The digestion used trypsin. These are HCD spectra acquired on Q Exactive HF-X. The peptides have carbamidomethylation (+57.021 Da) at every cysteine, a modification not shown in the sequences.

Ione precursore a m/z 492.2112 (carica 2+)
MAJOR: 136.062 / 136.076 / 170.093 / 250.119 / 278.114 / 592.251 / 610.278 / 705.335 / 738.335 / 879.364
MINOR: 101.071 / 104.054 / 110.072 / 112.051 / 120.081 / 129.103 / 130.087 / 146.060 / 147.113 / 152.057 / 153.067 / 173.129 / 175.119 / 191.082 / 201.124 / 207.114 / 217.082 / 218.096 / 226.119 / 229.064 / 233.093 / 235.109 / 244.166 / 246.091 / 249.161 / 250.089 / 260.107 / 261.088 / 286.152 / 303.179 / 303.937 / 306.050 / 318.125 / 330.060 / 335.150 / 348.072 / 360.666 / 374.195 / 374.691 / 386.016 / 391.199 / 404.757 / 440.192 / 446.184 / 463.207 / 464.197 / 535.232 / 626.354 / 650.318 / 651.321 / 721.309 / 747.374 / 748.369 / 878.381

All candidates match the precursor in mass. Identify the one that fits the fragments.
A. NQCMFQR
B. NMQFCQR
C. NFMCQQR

B

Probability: 0.90
Annotated peaks: 101.071 immonium Q, 104.054 immonium M, 120.081 immonium F, 175.119 y1, 218.096 a2, 229.064 b2-17, 246.091 b2, 286.152 y2-17, 303.179 y2, 446.184 y3-17, 463.207 y3, 610.278 y4, 721.309 y5-17, 738.335 y5
Probably co-isolated: NYLGAECR [z=2] - 278.114 b2, 335.150 y2, 391.199 b3, 535.232 y4, 592.251 y5, 705.335 y6